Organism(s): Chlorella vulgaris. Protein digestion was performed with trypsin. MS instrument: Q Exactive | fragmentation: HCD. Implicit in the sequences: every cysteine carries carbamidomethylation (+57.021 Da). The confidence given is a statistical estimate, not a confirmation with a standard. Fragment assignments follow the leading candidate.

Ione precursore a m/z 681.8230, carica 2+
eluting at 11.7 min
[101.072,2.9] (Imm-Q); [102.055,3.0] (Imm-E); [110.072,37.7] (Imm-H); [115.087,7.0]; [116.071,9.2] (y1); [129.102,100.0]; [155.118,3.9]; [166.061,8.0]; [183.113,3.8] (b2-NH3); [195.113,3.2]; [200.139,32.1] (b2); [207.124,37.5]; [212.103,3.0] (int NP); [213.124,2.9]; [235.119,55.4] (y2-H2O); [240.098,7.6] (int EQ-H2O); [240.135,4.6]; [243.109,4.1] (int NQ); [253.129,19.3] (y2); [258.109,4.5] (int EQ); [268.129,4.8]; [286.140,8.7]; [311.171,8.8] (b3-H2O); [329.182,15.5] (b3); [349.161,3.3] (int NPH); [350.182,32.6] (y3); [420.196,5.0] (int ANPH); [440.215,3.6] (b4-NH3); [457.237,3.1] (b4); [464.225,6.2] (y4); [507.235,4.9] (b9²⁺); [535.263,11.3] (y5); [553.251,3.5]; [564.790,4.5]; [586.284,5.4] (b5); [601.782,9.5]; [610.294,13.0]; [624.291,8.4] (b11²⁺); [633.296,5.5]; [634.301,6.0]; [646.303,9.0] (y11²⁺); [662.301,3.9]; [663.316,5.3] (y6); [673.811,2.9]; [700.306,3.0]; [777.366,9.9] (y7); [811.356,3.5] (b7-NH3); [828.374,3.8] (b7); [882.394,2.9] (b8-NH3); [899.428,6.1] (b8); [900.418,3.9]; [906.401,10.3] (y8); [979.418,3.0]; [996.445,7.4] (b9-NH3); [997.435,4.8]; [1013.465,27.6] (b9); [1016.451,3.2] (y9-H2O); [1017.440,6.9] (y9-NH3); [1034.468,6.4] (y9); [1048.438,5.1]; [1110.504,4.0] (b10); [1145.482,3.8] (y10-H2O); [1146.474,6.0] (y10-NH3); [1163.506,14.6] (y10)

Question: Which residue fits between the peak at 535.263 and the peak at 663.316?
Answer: With a residue mass of 128.059, glutamine (Q) matches the gap of 128.053.

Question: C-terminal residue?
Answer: Proline (P)

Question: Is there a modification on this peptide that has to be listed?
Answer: No reportable modification.

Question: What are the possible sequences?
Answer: AKEQENQANPHP (prob. 99%)

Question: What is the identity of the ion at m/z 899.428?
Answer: What appears at m/z 899.428 is b8, namely the first 8 residues (AKEQENQA), charge 1+.

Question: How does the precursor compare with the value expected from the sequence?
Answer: A theoretical m/z of 681.8235 puts the error at -0.7 ppm.

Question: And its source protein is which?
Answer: Uncharacterized protein (D9Q98_002316, A0A9D4TW54), residues 90 to 101.